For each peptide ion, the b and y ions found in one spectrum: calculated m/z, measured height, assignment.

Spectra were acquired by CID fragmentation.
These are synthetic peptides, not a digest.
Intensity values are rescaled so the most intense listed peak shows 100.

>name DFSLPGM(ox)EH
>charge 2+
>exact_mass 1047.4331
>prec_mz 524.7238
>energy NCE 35
#peak_mz;int;assignment
263.103;12;b(2)
285.119;1;y(2)
293.618;4;y(5)²⁺
350.135;16;b(3)
393.676;12;y(7)²⁺
432.155;5;y(3)
463.219;23;b(4)
467.210;6;y(8)²⁺
489.176;5;y(4)
560.271;1;b(5)
586.229;100;y(5)
699.313;9;y(6)
786.345;33;y(7)
$$$$

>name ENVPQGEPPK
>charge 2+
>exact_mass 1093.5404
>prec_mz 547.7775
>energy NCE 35
#peak_mz;int;assignment
244.166;14;y(2)
341.218;92;y(3)
343.161;18;b(3)
376.701;99;y(7)²⁺
440.214;3;b(4)
470.261;9;y(4)
483.256;1;y(9)²⁺
527.282;15;y(5)
655.341;3;y(6)
752.394;100;y(7)
754.337;23;b(7)
851.462;8;y(8)
948.442;2;b(9)
965.505;1;y(9)
$$$$

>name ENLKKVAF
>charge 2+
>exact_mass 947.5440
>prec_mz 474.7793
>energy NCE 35
#peak_mz;int;assignment
166.086;35;y(1)
237.123;29;y(2)
243.140;2;b(4)²⁺
244.093;49;b(2)
336.192;3;y(3)
353.237;25;y(6)²⁺
357.177;33;b(3)
392.240;35;b(7)²⁺
410.258;4;y(7)²⁺
464.287;28;y(4)
485.272;2;b(4)
592.382;57;y(5)
613.367;9;b(5)
705.466;100;y(6)
712.435;28;b(6)
783.472;21;b(7)
819.509;3;y(7)
$$$$

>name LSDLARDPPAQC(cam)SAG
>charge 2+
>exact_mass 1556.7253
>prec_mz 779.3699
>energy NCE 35
#peak_mz;int;assignment
316.150;2;b(3)
394.139;16;y(4)
429.234;3;b(4)
500.271;2;b(5)
522.198;9;y(5)
582.804;7;b(11)²⁺
593.235;1;y(6)
621.798;4;y(12)²⁺
656.373;29;b(6)
662.819;24;b(12)²⁺
679.312;4;y(13)²⁺
690.288;18;y(7)
706.335;33;b(13)²⁺
722.828;3;y(14)²⁺
741.854;100;b(14)²⁺
771.400;55;b(7)
787.340;50;y(8)
868.452;15;b(8)
902.367;27;y(9)
965.505;3;b(9)
1036.542;30;b(10)
1058.468;15;y(10)
1129.505;8;y(11)
1164.601;34;b(11)
1324.631;3;b(12)
$$$$

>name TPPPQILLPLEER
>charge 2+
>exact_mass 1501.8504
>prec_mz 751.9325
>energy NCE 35
#peak_mz;int;assignment
304.162;2;y(2)
604.356;2;y(10)²⁺
634.356;1;b(6)
643.341;6;y(5)
652.882;100;y(11)²⁺
701.409;12;y(12)²⁺
860.524;2;b(8)
869.509;5;y(7)
982.593;2;y(8)
1199.703;2;b(11)
1207.704;5;y(10)
1304.757;12;y(11)
$$$$

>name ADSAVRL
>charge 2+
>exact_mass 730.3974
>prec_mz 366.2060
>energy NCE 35
#peak_mz;int;assignment
132.102;6;y(1)
187.071;42;b(2)
273.174;8;y(5)²⁺
274.103;12;b(3)
288.203;23;y(2)
300.659;6;b(6)²⁺
330.687;1;y(6)²⁺
345.140;10;b(4)
387.271;96;y(3)
444.209;7;b(5)
458.309;18;y(4)
545.341;100;y(5)
600.310;15;b(6)
660.367;4;y(6)
$$$$